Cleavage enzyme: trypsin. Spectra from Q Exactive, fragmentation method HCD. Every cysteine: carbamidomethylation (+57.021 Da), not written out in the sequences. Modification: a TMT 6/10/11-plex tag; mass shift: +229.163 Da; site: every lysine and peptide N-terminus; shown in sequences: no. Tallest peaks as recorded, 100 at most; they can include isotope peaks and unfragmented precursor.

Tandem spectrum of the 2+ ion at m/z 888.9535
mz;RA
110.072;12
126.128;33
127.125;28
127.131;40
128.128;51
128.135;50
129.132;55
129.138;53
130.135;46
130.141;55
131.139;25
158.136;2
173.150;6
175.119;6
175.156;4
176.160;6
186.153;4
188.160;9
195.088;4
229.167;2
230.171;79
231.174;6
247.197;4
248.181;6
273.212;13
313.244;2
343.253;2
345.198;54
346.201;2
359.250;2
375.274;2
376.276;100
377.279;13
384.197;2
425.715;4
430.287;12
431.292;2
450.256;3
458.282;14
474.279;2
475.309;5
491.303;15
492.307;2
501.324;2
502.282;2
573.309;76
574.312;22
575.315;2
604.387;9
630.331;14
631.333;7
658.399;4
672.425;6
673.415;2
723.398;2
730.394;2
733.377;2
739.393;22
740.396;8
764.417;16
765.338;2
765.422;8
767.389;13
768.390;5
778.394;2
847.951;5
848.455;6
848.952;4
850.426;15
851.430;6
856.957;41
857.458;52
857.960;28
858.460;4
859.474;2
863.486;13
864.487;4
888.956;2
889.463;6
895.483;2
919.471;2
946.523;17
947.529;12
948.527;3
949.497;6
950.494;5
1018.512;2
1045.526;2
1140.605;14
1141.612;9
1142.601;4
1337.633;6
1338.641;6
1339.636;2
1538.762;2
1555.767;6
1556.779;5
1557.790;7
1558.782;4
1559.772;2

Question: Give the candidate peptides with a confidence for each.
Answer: DIDGHM(ox)VCLDK
ID confidence: 0.99

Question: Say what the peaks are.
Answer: 110.072: Imm-H, 126.128: tag reporter, 127.125: tag reporter, 127.131: tag reporter, 128.128: tag reporter, 128.135: tag reporter, 129.132: tag reporter, 129.138: tag reporter, 130.135: tag reporter, 130.141: tag reporter, 131.139: tag reporter, 195.088: internal GH, 230.171: cleaved tag, 231.174: cleaved tag iso1, 345.198: b1, 346.201: b1 iso1, 359.250: y1-NH3, 376.276: y1, 377.279: y1 iso1, 384.197: b5^2, 430.287: a2, 431.292: a2 iso1, 458.282: b2, 474.279: y2-NH3, 491.303: y2, 492.307: y2 iso1, 573.309: b3, 574.312: b3 iso1, 575.315: b3 iso2, 604.387: y3, 630.331: b4, 631.333: b4 iso1, 739.393: a5, 740.396: a5 iso1, 764.417: y4, 765.422: y4 iso1, 767.389: b5, 768.390: b5 iso1, 850.426: b6-CH4SO, 851.430: b6-CH4SO iso1, 856.957: precursor-CH4SO^2, 857.458: precursor-CH4SO^2 iso1, 857.960: precursor-CH4SO^2 iso2, 858.460: precursor-CH4SO^2 iso3, 863.486: y5, 864.487: y5 iso1, 888.956: precursor^2, 946.523: y6-CH4SO, 947.529: y6-CH4SO iso1, 948.527: y6-CH4SO iso2, 949.497: b7-CH4SO, 950.494: b7-CH4SO iso1, 1140.605: y8-CH4SO, 1141.612: y8-CH4SO iso1, 1337.633: b10-CH4SO, 1338.641: b10-CH4SO iso1, 1339.636: b10-CH4SO iso2

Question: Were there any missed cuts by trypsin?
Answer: No, none.

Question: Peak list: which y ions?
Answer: y1, y2, y3, y4 and y5.

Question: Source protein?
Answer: Phospholipid hydroperoxide glutathione peroxidase GPX4 (Gpx4, O70325), residues 48 to 58.